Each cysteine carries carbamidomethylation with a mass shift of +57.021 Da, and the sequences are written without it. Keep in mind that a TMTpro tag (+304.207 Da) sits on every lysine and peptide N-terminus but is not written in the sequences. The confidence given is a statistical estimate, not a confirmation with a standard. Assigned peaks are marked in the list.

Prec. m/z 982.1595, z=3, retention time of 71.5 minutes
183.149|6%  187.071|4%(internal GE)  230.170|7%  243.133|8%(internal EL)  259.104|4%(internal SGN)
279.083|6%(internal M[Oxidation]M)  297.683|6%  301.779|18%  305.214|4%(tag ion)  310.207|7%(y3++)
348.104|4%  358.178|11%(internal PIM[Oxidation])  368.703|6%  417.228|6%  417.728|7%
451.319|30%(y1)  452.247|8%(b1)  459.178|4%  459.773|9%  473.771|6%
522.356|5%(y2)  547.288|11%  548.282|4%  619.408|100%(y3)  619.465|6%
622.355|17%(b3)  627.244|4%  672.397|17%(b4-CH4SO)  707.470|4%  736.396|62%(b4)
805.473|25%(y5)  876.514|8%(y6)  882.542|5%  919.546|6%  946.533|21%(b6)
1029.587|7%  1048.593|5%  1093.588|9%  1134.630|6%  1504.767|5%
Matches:
* M[Oxidation]GINPIM[Oxidation]MSAGELESGNAGEPAK	probable
Mods: oxidation on M1 and oxidation on M7 | Monoisotopic mass: 2943.4637 Da | Share of listed intensity explained: 69% | Bonds covered: 9 of 22 | Precursor neutral mass: 2943.457 Da

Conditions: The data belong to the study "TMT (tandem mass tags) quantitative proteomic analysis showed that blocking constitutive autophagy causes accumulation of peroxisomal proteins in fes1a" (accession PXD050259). Organism(s): Arabidopsis thaliana. Experimental condition: material: seedlings; medium: MS solid medium. Enzymatic digestion was performed using trypsin. Instrument = Q Exactive HF; fragmentation = HCD.